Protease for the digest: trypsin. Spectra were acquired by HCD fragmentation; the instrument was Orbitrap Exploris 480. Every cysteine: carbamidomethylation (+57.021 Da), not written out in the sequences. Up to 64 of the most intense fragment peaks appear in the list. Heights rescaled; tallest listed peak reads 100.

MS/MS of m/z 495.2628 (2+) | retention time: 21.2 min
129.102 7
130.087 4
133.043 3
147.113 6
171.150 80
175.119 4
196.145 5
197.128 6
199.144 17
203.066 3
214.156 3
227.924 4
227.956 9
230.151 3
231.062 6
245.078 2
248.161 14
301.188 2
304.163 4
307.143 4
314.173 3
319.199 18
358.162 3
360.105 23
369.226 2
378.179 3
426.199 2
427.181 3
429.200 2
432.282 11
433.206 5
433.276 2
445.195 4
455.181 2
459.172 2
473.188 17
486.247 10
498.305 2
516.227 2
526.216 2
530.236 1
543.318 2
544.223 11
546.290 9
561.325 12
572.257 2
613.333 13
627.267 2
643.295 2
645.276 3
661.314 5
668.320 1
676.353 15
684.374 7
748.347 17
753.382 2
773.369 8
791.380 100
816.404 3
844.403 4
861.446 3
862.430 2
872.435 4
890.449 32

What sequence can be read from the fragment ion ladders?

Precursor m/z 495.2628 at 2+ works out to 988.511 Da neutral mass.

y-ion series, C-terminus onward, starting at 19.018 (water plus a proton):
y1 147.113: +128.095 = K
y2 248.161: +101.048 = T
y3 319.199: +71.038 = A
y4 432.282: +113.083 = L/I
y5 561.325: +129.043 = E
y6 676.353: +115.028 = D
y7 791.380: +115.027 = D
y8 890.449: +99.069 = V
From the final y ion to the full peptide (MH+): 99.07 = V

The b ladder begins at 1.007 (a proton) and is read from the N-terminus:
b2 199.144: +198.137 = a gap consistent with V + V
b3 314.173: +115.029 = D
b4 429.200: +115.027 = D

The peptide matched here is VVDDELATK; its mass is calculated as 988.508 Da. The mass differences alone cannot distinguish L from I.

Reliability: 99%
Ion assignments: y1+ (147.113), y2+ (248.161), y3+ (319.199), y4+ (432.282), y5+ (561.325), y6+ (676.353), y7+ (791.380), y8+ (890.449), b2+ (199.144), b3+ (314.173), b4+ (429.200), y1-H2O+ (129.102), y1-NH3+ (130.087), y2-H2O+ (230.151), y3-H2O+ (301.188), y5-H2O+ (543.318), y7-H2O+ (773.369), y8-H2O+ (872.435), a2+ (171.150), int(DD-CO) (203.066), int(DD) (231.062), int(DE) (245.078), int(DEL) (358.162), int(DDE) (360.105), int(VDDE) (459.172), int(DDEL) (473.188)